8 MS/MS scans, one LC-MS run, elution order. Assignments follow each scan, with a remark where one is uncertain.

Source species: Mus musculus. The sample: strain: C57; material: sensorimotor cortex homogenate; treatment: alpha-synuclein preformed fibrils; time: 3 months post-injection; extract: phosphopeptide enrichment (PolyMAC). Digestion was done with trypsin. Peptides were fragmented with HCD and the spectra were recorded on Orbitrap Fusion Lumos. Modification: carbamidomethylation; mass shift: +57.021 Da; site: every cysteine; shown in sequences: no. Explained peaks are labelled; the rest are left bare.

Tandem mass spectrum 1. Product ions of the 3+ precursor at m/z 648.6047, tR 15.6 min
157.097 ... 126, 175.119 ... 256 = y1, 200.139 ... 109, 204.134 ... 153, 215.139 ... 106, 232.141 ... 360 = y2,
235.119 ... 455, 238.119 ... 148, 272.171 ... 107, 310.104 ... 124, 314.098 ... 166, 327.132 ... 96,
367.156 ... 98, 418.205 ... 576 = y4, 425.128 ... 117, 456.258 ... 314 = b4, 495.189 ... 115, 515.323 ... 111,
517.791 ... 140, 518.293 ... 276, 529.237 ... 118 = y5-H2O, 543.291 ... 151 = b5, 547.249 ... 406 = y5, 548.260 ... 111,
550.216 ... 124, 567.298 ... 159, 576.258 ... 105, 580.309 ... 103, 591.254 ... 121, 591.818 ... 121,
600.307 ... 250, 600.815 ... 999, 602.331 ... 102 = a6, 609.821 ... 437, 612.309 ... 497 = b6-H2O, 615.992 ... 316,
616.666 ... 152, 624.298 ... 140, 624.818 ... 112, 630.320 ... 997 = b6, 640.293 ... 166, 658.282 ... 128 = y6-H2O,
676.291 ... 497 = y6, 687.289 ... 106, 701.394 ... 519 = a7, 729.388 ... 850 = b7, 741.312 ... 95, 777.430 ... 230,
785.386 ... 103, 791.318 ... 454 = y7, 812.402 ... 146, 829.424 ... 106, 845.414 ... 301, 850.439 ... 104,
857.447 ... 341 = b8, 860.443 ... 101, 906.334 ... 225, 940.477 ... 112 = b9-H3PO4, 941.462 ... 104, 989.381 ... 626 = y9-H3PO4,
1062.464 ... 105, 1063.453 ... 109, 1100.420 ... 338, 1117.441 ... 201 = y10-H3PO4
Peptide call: RIADSSVQT[Phospho]DDEEGEGR
Chance of being right: 0.99

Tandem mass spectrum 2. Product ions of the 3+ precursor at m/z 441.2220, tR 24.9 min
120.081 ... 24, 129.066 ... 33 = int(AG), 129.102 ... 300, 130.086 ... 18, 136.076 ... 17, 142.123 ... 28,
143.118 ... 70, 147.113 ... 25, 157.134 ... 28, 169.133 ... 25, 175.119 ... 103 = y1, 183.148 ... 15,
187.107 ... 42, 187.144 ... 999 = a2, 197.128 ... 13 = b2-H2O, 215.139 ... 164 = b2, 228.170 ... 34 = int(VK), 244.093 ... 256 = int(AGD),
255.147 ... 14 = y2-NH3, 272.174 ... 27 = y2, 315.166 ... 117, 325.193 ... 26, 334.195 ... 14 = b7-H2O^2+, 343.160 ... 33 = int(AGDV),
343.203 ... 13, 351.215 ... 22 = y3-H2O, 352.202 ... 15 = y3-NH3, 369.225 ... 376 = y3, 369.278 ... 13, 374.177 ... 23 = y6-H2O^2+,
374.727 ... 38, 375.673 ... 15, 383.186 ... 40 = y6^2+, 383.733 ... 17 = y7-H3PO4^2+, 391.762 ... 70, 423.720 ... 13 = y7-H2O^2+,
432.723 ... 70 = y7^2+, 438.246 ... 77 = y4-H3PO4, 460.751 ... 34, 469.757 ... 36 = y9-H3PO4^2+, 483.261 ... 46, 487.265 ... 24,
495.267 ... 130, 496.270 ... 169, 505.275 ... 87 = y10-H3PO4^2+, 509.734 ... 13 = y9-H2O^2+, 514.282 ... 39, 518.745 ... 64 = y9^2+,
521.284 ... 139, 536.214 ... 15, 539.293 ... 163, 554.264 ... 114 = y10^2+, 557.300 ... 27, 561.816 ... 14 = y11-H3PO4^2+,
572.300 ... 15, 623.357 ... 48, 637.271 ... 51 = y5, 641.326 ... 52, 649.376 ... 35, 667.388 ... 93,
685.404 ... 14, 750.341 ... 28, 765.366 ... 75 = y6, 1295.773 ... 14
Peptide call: TLAGDVKTS[Phospho]PPR
Chance of being right: 0.98

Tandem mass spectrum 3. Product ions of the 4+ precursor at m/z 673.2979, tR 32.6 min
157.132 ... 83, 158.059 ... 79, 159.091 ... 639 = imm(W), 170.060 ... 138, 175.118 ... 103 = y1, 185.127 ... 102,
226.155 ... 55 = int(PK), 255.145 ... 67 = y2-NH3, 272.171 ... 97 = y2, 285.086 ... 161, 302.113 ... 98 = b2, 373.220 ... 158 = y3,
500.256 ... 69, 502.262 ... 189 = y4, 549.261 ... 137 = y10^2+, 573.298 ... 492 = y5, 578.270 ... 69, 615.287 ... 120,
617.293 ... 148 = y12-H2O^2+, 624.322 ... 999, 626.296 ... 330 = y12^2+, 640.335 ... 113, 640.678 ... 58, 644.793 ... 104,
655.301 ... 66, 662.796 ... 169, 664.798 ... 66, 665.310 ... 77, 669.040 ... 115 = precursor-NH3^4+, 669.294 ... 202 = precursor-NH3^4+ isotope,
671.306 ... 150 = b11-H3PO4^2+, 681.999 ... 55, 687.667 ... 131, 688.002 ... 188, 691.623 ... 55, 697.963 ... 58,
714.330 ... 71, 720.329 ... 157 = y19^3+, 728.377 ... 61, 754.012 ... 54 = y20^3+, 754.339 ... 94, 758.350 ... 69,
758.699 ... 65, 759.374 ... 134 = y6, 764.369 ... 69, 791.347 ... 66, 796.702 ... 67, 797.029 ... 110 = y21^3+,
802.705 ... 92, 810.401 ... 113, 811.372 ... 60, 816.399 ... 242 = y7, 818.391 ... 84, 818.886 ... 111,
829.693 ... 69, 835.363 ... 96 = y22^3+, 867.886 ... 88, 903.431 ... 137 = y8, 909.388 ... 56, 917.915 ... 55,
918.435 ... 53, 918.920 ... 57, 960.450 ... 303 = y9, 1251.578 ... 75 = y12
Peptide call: WDETPKTERDT[Phospho]PGHGSGWAETPR
Chance of being right: 0.75
Other candidates: WDET[Phospho]PKTERDTPGHGSGWAETPR, probability 0.15; WDETPKT[Phospho]ERDTPGHGSGWAETPR, probability 0.10

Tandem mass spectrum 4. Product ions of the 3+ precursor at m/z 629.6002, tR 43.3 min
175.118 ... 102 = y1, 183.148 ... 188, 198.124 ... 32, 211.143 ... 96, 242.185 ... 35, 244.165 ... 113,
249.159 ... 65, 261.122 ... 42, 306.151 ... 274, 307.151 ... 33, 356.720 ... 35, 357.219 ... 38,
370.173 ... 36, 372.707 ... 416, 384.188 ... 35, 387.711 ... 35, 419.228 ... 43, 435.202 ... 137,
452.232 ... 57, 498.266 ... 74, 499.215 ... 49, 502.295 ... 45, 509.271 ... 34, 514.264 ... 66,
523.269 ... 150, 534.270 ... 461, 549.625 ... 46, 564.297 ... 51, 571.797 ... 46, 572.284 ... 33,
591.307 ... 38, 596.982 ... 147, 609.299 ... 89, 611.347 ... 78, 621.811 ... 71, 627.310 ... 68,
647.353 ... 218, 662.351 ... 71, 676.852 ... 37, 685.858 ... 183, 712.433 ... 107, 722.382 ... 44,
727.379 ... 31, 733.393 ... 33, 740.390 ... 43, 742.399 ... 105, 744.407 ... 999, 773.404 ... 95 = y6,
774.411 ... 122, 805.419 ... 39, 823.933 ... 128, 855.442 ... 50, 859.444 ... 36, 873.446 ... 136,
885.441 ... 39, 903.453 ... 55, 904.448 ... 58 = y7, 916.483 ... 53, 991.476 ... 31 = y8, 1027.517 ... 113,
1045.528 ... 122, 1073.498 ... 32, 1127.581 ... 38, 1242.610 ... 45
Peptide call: NKS[Phospho]NEDQSMGNWQIR
Chance of being right: 0.50
Other candidates: NKSNEDQS[Phospho]MGNWQIR, probability 0.40

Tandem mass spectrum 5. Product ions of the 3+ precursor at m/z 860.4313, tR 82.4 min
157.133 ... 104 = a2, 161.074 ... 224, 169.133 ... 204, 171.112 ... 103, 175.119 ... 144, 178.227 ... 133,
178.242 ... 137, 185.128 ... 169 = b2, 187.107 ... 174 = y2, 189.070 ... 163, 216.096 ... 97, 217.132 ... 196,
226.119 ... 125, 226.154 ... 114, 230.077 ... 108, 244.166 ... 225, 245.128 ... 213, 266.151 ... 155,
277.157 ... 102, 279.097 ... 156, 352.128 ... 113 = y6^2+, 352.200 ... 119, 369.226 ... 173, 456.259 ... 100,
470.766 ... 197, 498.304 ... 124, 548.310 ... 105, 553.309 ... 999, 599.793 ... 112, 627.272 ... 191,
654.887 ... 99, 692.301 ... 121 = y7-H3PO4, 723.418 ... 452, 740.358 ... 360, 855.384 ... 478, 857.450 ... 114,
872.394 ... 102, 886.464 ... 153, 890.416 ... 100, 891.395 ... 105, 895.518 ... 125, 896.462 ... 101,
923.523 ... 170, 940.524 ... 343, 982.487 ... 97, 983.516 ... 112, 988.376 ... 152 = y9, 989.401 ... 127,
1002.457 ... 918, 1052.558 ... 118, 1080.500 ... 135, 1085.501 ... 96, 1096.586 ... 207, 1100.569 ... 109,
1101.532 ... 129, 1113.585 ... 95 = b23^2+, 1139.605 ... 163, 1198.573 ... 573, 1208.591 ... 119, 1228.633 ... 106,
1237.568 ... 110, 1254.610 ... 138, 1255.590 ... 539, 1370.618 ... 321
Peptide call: LAEPVASSQVLIVAAAAPTSPDHS[Phospho]PA
Chance of being right: 0.45
Other candidates: LAEPVASSQVLIVAAAAPTS[Phospho]PDHSPA, probability 0.10

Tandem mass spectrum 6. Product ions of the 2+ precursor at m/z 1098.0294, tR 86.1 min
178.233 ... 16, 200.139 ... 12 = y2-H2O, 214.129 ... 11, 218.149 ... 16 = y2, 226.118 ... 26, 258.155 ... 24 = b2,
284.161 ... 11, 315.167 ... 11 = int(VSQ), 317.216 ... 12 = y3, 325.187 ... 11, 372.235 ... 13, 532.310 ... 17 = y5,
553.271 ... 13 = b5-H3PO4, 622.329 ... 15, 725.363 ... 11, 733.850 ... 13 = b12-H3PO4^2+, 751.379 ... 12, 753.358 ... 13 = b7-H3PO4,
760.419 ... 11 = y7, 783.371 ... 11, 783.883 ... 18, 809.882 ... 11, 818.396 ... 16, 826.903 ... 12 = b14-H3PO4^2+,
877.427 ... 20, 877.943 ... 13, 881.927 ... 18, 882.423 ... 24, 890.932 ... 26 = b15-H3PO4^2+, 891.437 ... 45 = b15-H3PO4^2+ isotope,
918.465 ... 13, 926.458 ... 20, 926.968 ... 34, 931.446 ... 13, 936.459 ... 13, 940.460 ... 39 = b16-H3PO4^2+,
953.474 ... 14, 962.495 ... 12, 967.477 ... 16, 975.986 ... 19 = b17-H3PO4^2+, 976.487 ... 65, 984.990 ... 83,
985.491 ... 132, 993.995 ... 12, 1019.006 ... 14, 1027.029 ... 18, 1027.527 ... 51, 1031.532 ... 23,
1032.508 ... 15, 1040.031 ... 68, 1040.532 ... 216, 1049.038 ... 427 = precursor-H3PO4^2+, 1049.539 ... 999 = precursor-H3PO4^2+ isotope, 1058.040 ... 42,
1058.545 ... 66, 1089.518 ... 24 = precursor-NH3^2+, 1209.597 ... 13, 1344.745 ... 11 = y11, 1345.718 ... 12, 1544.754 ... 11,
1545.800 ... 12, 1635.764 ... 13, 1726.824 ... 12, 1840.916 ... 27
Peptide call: RTPS[Phospho]EAERWLEEVSQVAK
Chance of being right: 0.85
Other candidates: RT[Phospho]PSEAERWLEEVSQVAK, probability 0.15

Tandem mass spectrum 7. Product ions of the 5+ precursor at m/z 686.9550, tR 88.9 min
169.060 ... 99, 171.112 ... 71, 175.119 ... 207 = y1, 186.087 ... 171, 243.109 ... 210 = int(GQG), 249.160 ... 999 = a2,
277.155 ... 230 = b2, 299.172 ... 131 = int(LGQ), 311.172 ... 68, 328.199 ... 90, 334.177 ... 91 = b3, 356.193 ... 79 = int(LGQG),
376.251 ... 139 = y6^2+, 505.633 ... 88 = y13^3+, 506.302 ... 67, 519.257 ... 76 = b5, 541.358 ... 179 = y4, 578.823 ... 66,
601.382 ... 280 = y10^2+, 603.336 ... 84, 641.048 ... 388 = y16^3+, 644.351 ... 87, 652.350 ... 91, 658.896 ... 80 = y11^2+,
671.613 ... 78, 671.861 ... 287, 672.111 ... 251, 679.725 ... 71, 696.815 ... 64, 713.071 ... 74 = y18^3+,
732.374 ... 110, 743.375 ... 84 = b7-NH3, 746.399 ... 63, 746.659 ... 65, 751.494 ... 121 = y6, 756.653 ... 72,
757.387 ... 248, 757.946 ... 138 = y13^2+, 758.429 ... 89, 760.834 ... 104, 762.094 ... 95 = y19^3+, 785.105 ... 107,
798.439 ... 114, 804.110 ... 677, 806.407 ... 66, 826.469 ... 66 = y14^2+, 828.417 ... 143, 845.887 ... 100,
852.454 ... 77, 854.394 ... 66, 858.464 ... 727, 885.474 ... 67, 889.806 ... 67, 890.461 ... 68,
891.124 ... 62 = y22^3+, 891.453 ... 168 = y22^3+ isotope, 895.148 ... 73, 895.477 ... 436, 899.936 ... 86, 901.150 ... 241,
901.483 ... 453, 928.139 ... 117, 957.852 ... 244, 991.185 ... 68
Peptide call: YLGQGLQYGS[Phospho]FTDLRHPTDLLSHPLPLRR
Chance of being right: 0.55
Other candidates: YLGQGLQYGSFT[Phospho]DLRHPTDLLSHPLPLRR, probability 0.30; YLGQGLQY[Phospho]GSFTDLRHPTDLLSHPLPLRR, probability 0.15

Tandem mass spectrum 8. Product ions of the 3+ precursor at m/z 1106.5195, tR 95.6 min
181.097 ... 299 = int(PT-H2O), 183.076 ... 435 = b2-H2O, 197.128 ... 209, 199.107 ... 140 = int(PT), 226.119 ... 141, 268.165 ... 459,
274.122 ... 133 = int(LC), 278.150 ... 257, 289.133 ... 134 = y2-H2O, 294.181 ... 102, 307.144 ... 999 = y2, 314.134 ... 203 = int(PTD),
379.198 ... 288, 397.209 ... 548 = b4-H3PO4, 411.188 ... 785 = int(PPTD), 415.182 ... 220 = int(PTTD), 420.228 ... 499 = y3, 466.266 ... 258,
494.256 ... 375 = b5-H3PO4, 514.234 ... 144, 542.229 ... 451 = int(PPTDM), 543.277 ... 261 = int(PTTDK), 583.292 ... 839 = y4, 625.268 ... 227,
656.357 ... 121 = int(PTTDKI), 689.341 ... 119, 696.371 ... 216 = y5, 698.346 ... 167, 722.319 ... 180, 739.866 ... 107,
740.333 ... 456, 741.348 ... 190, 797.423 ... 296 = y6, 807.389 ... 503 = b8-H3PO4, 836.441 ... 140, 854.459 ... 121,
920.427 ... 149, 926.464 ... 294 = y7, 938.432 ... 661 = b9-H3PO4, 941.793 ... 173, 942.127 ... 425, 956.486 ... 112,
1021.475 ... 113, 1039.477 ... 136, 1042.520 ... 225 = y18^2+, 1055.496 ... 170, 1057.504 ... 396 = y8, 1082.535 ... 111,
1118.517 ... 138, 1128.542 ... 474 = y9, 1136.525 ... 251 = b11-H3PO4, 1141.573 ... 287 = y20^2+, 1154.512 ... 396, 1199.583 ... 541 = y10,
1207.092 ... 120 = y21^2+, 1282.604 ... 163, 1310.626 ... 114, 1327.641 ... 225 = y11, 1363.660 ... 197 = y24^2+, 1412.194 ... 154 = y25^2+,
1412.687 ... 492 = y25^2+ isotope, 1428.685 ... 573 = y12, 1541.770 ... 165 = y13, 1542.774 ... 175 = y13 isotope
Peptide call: [Acetyl]-SALT[Phospho]PPTDMPTPTTDKITQAAMETIYLCK
Chance of being right: 0.90
Other candidates: [Acetyl]-S[Phospho]ALTPPTDMPTPTTDKITQAAMETIYLCK, probability 0.10